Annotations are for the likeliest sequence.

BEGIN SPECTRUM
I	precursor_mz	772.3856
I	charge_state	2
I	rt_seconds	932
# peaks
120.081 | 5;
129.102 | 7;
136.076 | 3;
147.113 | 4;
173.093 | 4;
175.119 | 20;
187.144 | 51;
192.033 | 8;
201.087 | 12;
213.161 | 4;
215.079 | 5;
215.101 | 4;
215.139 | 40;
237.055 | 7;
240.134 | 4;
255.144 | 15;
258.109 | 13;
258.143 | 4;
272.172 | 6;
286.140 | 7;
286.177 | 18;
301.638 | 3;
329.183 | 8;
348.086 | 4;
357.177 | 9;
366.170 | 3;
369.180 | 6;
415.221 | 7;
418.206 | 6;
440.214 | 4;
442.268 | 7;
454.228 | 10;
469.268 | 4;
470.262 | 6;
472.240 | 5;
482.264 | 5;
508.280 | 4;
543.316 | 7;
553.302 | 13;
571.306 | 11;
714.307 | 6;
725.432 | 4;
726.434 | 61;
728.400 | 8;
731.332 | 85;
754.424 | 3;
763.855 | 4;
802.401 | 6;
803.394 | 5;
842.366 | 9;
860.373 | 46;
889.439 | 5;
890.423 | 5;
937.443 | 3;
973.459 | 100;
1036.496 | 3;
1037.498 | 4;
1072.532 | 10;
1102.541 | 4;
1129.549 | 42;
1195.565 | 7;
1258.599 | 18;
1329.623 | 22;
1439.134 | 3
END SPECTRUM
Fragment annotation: 173.093 is internal-AE-CO, 175.119 is y1, 187.144 is a2, 201.087 is internal-AE, 213.161 is internal-VI, 215.139 is b2, 258.109 is internal-EQ, 286.140 is internal-EGV, 286.177 is b3, 357.177 is internal-AEGV, 415.221 is b4, 418.206 is y3, 454.228 is b5-H2O, 472.240 is b5, 543.316 is a6, 553.302 is b6-H2O, 571.306 is b6, 714.307 is y6-NH3, 731.332 is y6, 842.366 is y7-H2O, 860.373 is y7, 973.459 is y8, 1072.532 is y9, 1129.549 is y10, 1258.599 is y11, 1329.623 is y12
Peptide: TLAEGVIEPSEQDR, 99%
Mass error: +2.6 ppm | Explained intensity: 70% | Bond coverage: 9 of 13 | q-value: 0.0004 | Precursor neutral mass: 1542.757 Da | Order not shown by the fragments: T1-L2, P9-E11, Q12-D13

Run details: The protein sample was treated with trypsin for digestion. Tandem mass spectra were obtained on Q Exactive HF by means of HCD fragmentation.